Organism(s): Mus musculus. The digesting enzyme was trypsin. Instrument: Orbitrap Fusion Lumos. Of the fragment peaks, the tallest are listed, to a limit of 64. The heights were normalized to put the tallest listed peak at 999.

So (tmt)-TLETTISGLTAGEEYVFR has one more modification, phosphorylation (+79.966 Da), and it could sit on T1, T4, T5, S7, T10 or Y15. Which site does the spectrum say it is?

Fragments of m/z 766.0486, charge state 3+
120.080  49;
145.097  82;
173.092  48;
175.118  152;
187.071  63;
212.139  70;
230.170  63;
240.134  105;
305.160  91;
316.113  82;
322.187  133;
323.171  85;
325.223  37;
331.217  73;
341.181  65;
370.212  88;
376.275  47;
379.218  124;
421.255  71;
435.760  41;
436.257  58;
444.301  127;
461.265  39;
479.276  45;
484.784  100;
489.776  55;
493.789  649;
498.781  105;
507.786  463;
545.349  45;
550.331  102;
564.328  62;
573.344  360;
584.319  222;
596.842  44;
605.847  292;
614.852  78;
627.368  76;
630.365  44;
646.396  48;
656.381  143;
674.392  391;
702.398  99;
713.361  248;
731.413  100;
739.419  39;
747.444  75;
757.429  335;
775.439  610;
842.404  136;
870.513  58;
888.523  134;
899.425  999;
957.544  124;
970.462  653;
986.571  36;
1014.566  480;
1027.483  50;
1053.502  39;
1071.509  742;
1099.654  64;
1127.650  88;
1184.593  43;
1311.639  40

The answer is S7, corresponding to (tmt)-TLETTIS(ph)GLTAGEEYVFR. The assignment to S7 agrees with b5 at 775.439 and b6 at 888.523, while the assignment to T5 does not. Take b4 at 674.392, b5 at 775.439 and b6 at 888.523: this evidence fits S7 and not T4. The assignment to S7 agrees with y9 at 1071.509 and y10 at 1184.593, while the assignment to T10 does not.

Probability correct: 98%
Explained peaks: y1 = 175.12, y2 = 322.19, y3 = 421.26, y4 = 584.32, y5 = 713.36, y6 = 842.40, y7 = 899.43, y8 = 970.46, y9 = 1071.51, y10 = 1184.59, b1 = 331.22, b2 = 444.30, b3 = 573.34, b4 = 674.39, b5 = 775.44, b6 = 888.52, y2-17 = 305.16, y9-18 = 1053.50, b4-18 = 656.38, b5-18 = 757.43, b6-18 = 870.51, b7-98 = 957.54, b8-98 = 1014.57, b9-98 = 1127.65, a3 = 545.35, a4 = 646.40, a5 = 747.44, TA-28 internal = 145.10, TA internal = 173.09, GE internal = 187.07, GEE internal = 316.11, Imm-F = 120.08, tag ion = 230.17